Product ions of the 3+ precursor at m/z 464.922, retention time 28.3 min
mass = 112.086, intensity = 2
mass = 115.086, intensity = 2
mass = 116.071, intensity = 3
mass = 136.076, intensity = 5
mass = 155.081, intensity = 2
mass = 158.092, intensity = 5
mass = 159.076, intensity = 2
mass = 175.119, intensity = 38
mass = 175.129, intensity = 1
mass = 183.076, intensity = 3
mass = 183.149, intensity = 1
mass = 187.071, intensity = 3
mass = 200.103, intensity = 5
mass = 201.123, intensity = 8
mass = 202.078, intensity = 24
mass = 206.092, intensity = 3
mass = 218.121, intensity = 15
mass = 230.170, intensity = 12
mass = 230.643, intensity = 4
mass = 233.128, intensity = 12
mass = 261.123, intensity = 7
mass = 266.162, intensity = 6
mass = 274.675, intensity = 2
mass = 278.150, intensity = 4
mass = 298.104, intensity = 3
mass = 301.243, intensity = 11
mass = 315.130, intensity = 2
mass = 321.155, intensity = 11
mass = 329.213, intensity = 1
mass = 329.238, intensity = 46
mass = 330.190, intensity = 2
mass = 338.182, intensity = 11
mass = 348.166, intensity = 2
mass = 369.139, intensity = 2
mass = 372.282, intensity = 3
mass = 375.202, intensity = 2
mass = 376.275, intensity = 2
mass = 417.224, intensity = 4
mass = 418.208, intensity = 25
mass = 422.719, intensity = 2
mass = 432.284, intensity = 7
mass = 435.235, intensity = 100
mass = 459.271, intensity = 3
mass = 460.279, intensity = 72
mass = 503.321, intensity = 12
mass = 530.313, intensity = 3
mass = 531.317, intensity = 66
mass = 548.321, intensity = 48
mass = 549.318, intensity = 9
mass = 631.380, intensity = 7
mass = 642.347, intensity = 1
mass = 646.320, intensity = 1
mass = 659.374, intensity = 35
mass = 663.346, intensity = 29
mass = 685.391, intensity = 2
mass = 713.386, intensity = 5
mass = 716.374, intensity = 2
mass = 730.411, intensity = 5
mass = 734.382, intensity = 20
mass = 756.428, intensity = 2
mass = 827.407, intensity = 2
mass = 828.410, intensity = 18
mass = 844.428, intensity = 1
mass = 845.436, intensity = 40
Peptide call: [TMT6plex]-VMAQADIPYR
Conf.: 0.99
Modified residues: a TMT 6/10/11-plex tag on the N-terminus
Monoisotopic mass: 1391.7434 Da
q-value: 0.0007
Precursor neutral mass: 1391.744 Da
Order not fixed by the main ion series: none
Ion assignments: 112.09 = imm. R-NH3 | 136.08 = imm. Y | 158.09 = y1-NH3 | 159.08 = int AD-CO | 175.12 = y1 | 187.07 = int AD | 200.10 = int AQ | 218.12 = y3^2 | 230.17 = whole tag | 233.13 = int PY-CO | 261.12 = int PY | 301.24 = a1 | 315.13 = int QAD | 321.16 = y2-NH3 | 329.24 = b1 | 338.18 = y2 | 417.22 = y3-H2O | 418.21 = y3-NH3 | 422.72 = y7-H2O^2 | 432.28 = a2 | 435.24 = y3 | 460.28 = b2 | 503.32 = a3 | 531.32 = b3 | 548.32 = y4 | 631.38 = a4 | 642.35 = b4-NH3 | 646.32 = y5-NH3 | 659.37 = b4 | 663.35 = y5 | 713.39 = b5-NH3 | 716.37 = y6-H2O | 730.41 = b5 | 734.38 = y6 | 828.41 = b6-NH3 | 844.43 = y7-H2O | 845.44 = b6

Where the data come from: The biological material was derived from Chryseobacterium sp. P567. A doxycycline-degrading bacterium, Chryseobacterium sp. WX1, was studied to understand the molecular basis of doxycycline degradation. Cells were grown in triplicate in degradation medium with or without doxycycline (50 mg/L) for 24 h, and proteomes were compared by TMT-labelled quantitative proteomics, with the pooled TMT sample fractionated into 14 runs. Experimental condition: strain: WX1; material: cells; time: 24 h; medium: doxycycline degradation medium. Cleaved with trypsin. The measurements used Orbitrap Exploris 480 as the mass spectrometer and HCD for fragmentation.